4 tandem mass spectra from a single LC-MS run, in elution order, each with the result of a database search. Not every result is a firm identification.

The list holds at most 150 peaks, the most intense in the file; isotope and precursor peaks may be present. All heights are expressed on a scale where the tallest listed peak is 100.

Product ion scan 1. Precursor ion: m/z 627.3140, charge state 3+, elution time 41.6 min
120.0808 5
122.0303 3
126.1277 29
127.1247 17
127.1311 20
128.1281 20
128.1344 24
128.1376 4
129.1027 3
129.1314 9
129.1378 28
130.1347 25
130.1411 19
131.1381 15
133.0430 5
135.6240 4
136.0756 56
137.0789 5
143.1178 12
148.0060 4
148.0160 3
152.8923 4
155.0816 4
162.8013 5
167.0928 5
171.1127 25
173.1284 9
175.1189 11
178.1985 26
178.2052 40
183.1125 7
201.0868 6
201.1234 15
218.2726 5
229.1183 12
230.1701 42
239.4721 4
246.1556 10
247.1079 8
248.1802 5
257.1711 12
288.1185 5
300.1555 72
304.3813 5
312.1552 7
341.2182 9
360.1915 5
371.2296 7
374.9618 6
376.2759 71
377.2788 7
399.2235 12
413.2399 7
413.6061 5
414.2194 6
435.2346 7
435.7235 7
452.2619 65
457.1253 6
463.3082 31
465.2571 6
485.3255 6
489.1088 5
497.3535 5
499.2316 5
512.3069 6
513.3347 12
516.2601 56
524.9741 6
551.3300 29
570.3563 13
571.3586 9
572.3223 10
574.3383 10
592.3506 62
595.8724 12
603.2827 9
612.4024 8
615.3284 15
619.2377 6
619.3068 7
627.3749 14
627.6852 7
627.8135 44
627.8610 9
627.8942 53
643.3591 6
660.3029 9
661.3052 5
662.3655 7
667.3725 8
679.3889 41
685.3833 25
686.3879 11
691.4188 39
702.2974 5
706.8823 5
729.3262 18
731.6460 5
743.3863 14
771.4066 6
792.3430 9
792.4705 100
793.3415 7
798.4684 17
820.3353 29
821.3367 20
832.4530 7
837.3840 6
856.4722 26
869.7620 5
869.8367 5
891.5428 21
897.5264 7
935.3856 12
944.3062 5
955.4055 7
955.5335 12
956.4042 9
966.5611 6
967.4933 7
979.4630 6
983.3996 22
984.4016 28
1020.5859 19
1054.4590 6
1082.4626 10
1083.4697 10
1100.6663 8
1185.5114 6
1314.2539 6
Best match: (tmt)-EEDGC(cam)YVIN(deam)GHK(tmt)
Match probability: 99%
Peak labels:
tag reporter: 126.1277
tag reporter: 127.1247
tag reporter: 127.1311
tag reporter: 128.1281
tag reporter: 128.1344
tag reporter: 128.1376
tag reporter: 129.1314
tag reporter: 129.1378
tag reporter: 130.1347
tag reporter: 130.1411
tag reporter: 131.1381
Imm-C(cam): 133.0430
Imm-Y: 136.0756
Imm-Y M+1: 137.0789
cleaved tag: 230.1701
y2 2+: 257.1711
y1: 376.2759
y1 M+1: 377.2788
y2: 513.3347
y3: 570.3563
y3 M+1: 571.3586
b3: 603.2827
b4: 660.3029
b4 M+1: 661.3052
y4-H2O: 667.3725
y4: 685.3833
y4 M+1: 686.3879
a5: 792.3430
a5 M+1: 793.3415
y5: 798.4684
b5: 820.3353
b5 M+1: 821.3367
a6: 955.4055
b6: 983.3996
b7: 1082.4626
b7 M+1: 1083.4697

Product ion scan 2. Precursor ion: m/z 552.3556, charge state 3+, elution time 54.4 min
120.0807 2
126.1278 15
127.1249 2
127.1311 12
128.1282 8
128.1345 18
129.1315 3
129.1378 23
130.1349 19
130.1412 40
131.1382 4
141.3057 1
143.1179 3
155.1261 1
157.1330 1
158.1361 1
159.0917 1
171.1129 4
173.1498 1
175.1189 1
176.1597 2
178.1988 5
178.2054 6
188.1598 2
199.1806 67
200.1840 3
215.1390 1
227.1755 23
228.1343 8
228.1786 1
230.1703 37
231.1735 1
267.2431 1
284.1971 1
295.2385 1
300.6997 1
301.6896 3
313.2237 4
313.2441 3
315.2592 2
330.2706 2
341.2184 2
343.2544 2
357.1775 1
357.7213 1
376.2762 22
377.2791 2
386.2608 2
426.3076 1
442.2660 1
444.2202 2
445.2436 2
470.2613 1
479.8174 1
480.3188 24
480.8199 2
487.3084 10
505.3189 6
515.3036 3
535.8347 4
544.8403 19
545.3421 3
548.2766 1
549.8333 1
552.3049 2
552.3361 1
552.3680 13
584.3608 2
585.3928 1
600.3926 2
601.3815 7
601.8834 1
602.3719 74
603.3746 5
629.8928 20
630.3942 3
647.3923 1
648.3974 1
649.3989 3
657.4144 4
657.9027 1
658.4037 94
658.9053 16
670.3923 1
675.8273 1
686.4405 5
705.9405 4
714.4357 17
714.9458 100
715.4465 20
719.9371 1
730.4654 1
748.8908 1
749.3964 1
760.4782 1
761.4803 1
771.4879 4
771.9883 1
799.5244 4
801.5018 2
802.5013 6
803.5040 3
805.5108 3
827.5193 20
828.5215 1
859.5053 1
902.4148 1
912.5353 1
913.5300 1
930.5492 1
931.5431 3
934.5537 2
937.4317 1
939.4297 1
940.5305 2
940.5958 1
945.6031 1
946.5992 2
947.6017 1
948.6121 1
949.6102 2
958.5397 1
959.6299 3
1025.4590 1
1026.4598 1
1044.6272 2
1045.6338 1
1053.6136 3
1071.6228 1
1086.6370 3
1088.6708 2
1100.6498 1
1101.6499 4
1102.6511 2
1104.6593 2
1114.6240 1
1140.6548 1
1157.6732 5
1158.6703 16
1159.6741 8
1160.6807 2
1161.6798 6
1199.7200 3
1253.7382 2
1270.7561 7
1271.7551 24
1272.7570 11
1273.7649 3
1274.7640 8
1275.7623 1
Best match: LILGGLEK(tmt)PEK(tmt)
Match probability: 99%
Peak labels:
tag reporter: 126.1278
tag reporter: 127.1249
tag reporter: 127.1311
tag reporter: 128.1282
tag reporter: 128.1345
tag reporter: 129.1315
tag reporter: 129.1378
tag reporter: 130.1349
tag reporter: 130.1412
tag reporter: 131.1382
int(LG-CO): 143.1179
int(LG): 171.1129
a2: 199.1806
a2 M+1: 200.1840
b2: 227.1755
int(LGG): 228.1343
b2 M+1: 228.1786
cleaved tag: 230.1703
cleaved tag M+1: 231.1735
int(ILG): 284.1971
y3 2+: 301.6896
int(ILGG): 341.2184
int(GGLE): 357.1775
y1: 376.2762
y1 M+1: 377.2791
y4 2+: 480.3188
y4 2+ M+1: 480.8199
y2-H2O: 487.3084
y2: 505.3189
y5-H2O 2+: 535.8347
y5 2+: 544.8403
y5 2+ M+1: 545.3421
y3-H2O: 584.3608
int(LEK(tmt)): 600.3926
y6 2+: 601.3815
y6 2+ M+1: 601.8834
y3: 602.3719
y3 M+1: 603.3746
y7 2+: 629.8928
y7 2+ M+1: 630.3942
y8-H2O 2+: 649.3989
int(GLEK(tmt)): 657.4144
y8 2+: 658.4037
y8 2+ M+1: 658.9053
y9-H2O 2+: 705.9405
y9 2+: 714.9458
y9 2+ M+1: 715.4465
y10 2+: 771.4879
y10 2+ M+1: 771.9883
y4: 959.6299
y5: 1088.6708

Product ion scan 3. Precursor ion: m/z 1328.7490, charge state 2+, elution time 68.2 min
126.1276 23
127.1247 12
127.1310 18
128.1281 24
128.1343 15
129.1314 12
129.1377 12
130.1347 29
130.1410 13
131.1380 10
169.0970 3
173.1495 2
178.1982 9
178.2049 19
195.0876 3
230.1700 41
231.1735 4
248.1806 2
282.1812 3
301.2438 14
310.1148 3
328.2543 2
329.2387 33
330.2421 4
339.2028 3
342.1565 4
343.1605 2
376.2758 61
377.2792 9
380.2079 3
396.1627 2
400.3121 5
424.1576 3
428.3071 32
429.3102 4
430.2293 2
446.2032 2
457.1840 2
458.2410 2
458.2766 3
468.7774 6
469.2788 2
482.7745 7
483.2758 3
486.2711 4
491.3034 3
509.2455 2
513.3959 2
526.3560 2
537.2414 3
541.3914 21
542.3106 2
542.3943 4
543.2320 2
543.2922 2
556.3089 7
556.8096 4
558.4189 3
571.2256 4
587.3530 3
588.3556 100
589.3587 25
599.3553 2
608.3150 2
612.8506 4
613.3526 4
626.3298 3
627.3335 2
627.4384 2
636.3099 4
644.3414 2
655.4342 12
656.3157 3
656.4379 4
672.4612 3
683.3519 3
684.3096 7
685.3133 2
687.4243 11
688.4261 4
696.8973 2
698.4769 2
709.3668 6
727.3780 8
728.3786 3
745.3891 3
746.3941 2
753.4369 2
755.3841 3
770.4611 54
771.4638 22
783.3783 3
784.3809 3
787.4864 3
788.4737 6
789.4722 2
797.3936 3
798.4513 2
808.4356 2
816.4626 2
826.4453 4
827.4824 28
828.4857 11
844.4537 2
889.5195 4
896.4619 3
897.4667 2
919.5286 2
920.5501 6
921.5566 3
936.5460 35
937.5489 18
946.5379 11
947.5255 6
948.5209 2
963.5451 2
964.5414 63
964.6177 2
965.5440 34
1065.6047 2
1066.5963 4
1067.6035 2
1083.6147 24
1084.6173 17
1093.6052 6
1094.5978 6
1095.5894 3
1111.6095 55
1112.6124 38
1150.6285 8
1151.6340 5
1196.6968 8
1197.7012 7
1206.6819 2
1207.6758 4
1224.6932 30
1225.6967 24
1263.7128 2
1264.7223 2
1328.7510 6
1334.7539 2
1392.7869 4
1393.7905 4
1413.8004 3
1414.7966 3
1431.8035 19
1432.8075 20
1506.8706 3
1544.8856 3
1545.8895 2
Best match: (tmt)-VVLNDGHFIPALGFGTTVPDK(tmt) with an M+1 precursor
Match probability: 99%
Peak labels:
tag reporter: 126.1276
tag reporter: 127.1247
tag reporter: 127.1310
tag reporter: 128.1281
tag reporter: 128.1343
tag reporter: 129.1314
tag reporter: 129.1377
tag reporter: 130.1347
tag reporter: 130.1410
tag reporter: 131.1380
int(PA): 169.0970
int(GH): 195.0876
cleaved tag: 230.1700
cleaved tag M+1: 231.1735
int(IPA): 282.1812
a1: 301.2438
int(DGH): 310.1148
b1: 329.2387
b1 M+1: 330.2421
int(PALG): 339.2028
int(GHF): 342.1565
int(LND): 343.1605
y1: 376.2758
y1 M+1: 377.2792
a2: 400.3121
int(NDGH): 424.1576
b2: 428.3071
b2 M+1: 429.3102
int(DGHF): 457.1840
int(PALGF): 486.2711
y2: 491.3034
a3: 513.3959
b3: 541.3914
b3 M+1: 542.3943
int(PALGFG): 543.2922
y3: 588.3556
y3 M+1: 589.3587
a4: 627.4384
b4: 655.4342
b4 M+1: 656.4379
y4: 687.4243
y4 M+1: 688.4261
b11 2+: 696.8973
b12 2+: 753.4369
b5: 770.4611
b5 M+1: 771.4638
y5: 788.4737
y5 M+1: 789.4722
b6: 827.4824
b6 M+1: 828.4857
y6: 889.5195
a7: 936.5460
a7 M+1: 937.5489
y7: 946.5379
b7: 964.5414
b7 M+1: 965.5440
a8: 1083.6147
a8 M+1: 1084.6173
y8: 1093.6052
b8: 1111.6095
b8 M+1: 1112.6124
y9: 1150.6285
y9 M+1: 1151.6340
a9: 1196.6968
a9 M+1: 1197.7012
b9-H2O: 1206.6819
b9-NH3: 1207.6758
b9: 1224.6932
b9 M+1: 1225.6967
y10: 1263.7128
y10 M+1: 1264.7223
y11: 1334.7539
b11: 1392.7869
b11 M+1: 1393.7905
y12-H2O: 1413.8004
y12-H2O M+1: 1414.7966
y12: 1431.8035
y12 M+1: 1432.8075
y13: 1544.8856
y13 M+1: 1545.8895

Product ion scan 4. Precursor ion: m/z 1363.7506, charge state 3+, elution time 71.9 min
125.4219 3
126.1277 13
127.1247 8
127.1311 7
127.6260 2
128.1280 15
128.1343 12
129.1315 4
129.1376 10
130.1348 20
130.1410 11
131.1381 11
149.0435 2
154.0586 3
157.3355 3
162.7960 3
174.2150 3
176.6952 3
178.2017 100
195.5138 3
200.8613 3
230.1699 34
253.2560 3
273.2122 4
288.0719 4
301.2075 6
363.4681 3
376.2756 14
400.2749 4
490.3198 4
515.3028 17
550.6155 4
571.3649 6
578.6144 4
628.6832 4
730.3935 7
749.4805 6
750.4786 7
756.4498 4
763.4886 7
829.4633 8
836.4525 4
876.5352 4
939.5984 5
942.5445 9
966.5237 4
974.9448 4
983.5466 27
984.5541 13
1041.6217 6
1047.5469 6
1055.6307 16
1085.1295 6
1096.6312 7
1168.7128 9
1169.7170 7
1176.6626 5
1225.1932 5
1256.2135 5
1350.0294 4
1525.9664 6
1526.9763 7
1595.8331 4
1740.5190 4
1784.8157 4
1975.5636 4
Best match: (tmt)-AVDQSVLLLK(tmt)PESELSPSWIYNLPGM(ox)QQNK(tmt) with an M+1 precursor
Match probability: 75%
Other possibilities: (tmt)-AVDQSVLLLK(tmt)PESELSPSWIYNLP(ox)GMQQNK(tmt) with an M+1 precursor (confidence 15%)
Peak labels, taking the likeliest candidate:
tag reporter: 126.1277
tag reporter: 127.1247
tag reporter: 127.1311
tag reporter: 128.1280
tag reporter: 128.1343
tag reporter: 129.1315
tag reporter: 129.1376
tag reporter: 130.1348
tag reporter: 130.1410
tag reporter: 131.1381
cleaved tag: 230.1699
a1: 273.2122
b1: 301.2075
y1: 376.2756
b2: 400.2749
y2: 490.3198
b3: 515.3028
b5: 730.3935
b10 2+: 763.4886
b6: 829.4633
b12 2+: 876.5352
b7: 942.5445
y7-CH4SO: 983.5466
y7-CH4SO M+1: 984.5541
y7: 1047.5469
b8: 1055.6307
y8-CH4SO: 1096.6312
b9: 1168.7128
b9 M+1: 1169.7170
b10: 1525.9664
b10 M+1: 1526.9763

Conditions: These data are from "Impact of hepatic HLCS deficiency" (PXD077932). Source organism: Mus musculus. Proteins were digested with trypsin. Acquisition: HCD on Orbitrap Fusion Lumos.